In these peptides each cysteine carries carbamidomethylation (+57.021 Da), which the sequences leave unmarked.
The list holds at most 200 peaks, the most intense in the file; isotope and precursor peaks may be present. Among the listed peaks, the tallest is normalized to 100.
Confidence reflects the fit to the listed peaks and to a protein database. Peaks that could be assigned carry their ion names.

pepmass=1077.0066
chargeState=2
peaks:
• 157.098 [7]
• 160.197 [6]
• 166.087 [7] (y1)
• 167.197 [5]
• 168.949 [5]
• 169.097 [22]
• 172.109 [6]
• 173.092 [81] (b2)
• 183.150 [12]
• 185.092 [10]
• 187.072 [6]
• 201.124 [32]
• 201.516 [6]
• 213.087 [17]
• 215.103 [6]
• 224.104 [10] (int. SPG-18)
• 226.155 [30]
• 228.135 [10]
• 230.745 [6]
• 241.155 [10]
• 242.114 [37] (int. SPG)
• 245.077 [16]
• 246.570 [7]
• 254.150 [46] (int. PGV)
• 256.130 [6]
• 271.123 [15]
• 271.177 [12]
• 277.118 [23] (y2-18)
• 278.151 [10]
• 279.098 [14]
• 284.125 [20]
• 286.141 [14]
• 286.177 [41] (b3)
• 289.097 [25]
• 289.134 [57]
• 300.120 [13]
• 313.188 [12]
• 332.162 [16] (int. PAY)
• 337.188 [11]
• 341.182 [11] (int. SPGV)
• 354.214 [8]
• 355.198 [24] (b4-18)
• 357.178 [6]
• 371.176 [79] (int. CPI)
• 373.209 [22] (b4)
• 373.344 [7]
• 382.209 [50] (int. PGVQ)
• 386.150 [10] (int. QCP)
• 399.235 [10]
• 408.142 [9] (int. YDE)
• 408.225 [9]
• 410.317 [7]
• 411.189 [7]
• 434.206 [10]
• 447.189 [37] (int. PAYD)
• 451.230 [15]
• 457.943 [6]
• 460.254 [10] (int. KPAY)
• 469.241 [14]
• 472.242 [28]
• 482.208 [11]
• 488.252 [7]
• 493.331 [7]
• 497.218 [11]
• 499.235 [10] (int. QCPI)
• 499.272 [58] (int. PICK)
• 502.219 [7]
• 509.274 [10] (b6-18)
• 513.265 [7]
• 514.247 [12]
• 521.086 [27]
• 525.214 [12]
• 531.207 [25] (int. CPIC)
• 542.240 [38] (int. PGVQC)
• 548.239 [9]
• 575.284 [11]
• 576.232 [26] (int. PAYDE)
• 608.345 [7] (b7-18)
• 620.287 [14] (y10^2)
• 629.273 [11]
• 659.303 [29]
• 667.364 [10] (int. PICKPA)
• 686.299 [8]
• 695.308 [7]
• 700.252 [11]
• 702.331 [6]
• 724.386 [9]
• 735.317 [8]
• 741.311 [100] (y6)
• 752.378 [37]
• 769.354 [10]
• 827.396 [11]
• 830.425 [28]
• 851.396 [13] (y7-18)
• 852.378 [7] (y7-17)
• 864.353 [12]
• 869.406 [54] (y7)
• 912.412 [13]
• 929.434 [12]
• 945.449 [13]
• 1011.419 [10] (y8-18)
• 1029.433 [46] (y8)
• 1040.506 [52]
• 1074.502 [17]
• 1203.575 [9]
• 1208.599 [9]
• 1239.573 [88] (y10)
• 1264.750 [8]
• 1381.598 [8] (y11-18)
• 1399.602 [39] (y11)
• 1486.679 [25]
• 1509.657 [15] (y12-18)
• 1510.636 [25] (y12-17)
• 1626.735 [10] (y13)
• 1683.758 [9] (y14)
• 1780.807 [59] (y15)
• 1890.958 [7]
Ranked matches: {"TALSPGVQCPICKPAYDEF": "99%"}
Chemical formula: C95H145N23O30S2 | Theoretical neutral mass: 2151.9969 Da | Precursor error: +0.8 ppm | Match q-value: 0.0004 | Organism: Caenorhabditis elegans | Neutral mass: 2151.999 Da | Order taken from the database: T1-A2, V7-Q8, P10-I11, P14-E18

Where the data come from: The sample comes from Caenorhabditis elegans. The study asks whether the disordered C-terminal domain of the synaptonemal complex protein SYP-4 carries phosphorylation sites that regulate meiotic crossovers in C. elegans. HA-tagged SYP-4 was immunoprecipitated from meiotic nuclei of synchronised young adults (three biological replicates; two trypsin-digested, one chymotrypsin-digested) and analysed for phosphosites. There are no treatment or genotype comparisons. Conditions of this sample: strain: syp-4::ha(ie29); gfp::cosa-1(meIs8); genotype: HA-tagged SYP-4, GFP-tagged COSA-1; material: meiotic nuclei from germline; time: young adult (48 hours after L1); medium: peptone-enriched nematode growth medium with E. coli OP50; treatment: bait: anti-HA antibody (SYP-4::HA); extract: anti-HA immunoprecipitation, in-gel digestion. Digest: chymotrypsin.